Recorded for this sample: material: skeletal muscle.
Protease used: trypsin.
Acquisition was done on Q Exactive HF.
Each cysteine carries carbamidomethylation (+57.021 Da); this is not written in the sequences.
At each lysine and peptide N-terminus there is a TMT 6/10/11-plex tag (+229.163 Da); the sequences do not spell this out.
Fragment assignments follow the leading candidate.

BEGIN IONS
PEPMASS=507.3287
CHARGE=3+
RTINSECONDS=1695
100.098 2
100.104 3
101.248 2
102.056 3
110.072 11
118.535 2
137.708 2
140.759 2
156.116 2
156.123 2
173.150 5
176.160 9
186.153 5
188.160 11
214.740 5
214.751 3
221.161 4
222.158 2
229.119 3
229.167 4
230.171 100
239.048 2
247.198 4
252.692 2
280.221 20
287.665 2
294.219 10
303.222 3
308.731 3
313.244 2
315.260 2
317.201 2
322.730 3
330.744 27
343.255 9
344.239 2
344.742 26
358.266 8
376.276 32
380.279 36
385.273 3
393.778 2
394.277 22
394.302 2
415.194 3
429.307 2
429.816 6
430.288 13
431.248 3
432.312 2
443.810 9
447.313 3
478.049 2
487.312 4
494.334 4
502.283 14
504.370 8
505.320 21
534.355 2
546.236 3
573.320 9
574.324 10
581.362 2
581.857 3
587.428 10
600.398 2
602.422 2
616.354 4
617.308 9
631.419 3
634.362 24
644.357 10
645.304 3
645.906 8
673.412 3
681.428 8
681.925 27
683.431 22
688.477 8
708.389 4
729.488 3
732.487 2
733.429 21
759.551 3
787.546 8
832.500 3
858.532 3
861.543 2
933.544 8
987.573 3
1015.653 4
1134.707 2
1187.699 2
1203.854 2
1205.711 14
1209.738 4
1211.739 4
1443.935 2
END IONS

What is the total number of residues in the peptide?
7 residues.

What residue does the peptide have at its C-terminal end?
That is lysine (K).

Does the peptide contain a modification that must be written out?
Negative.

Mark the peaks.
376.276 y1 +K, 505.320 y2 +E, 634.362 y3 +E, 733.429 y4 +V, 832.500 y5 +V, 933.544 y6 +T, 587.428 b1 +K, 294.219 b1++, 688.477 b2 +T, 344.742 b2++, 787.546 b3 +V, 394.277 b3++, 443.810 b4++ +V, 1015.653 b5 +E, 358.266 y1-H2O, 487.312 y2-H2O, 616.354 y3-H2O, 385.273 b3-H2O++, 759.551 a3, 102.056 imm E, 230.171 cleaved tag

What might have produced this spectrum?
KTVVEEK - 0.99

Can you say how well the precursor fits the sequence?
Error in ppm: +3.5 (calculated m/z 507.3269).

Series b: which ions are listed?
b1, b2, b3, b4 and b5.

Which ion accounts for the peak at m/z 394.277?
m/z 394.277 is labelled b3++, which refers to the first 3 residues (KTV), charge 2+.

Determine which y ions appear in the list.
y1, y2, y3, y4, y5 and y6.